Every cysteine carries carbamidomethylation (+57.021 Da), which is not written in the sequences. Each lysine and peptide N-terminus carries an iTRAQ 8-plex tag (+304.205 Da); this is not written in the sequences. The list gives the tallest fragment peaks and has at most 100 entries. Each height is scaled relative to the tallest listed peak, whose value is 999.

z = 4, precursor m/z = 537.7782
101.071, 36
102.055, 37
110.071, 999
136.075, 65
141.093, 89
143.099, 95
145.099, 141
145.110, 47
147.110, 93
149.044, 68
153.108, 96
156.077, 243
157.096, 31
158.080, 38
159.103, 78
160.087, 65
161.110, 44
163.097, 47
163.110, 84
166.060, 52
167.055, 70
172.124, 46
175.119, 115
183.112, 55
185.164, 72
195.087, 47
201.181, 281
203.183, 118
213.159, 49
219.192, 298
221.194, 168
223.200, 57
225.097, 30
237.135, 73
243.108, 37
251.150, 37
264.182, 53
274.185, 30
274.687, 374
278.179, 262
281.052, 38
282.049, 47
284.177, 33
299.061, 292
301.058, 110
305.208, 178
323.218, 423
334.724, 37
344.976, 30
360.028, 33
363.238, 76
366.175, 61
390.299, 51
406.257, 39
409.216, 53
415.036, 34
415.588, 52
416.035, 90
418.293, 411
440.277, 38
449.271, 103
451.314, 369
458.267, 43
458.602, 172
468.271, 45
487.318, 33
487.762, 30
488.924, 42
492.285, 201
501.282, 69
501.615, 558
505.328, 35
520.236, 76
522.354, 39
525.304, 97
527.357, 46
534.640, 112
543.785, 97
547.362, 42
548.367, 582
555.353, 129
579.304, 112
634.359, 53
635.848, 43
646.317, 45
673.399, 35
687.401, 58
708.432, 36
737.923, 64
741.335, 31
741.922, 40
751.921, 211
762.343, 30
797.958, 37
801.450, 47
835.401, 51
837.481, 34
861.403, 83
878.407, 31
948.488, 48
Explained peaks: 110.07 (H immonium) | 418.29 (b1) | 156.08 (y1) | 305.21 (whole tag) | 579.30 (b8++) | 543.79 (b7++) | 634.36 (b3) | 390.30 (a1) | 635.85 (b9++) | 488.92 (b11+++) | 243.11 (y2) | 102.06 (E immonium) | 505.33 (b2) | 487.32 (b2-H2O) | 741.34 (y7) | 878.41 (y8) | 225.10 (y2-H2O)
Candidate sequences:
1. ISEVTHDAIHGLVDNSH: 25%

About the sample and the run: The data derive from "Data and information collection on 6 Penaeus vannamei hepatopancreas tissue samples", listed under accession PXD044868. Species sampled: Penaeus vannamei. Proteins were digested with trypsin. Data were collected on Q Exactive HF.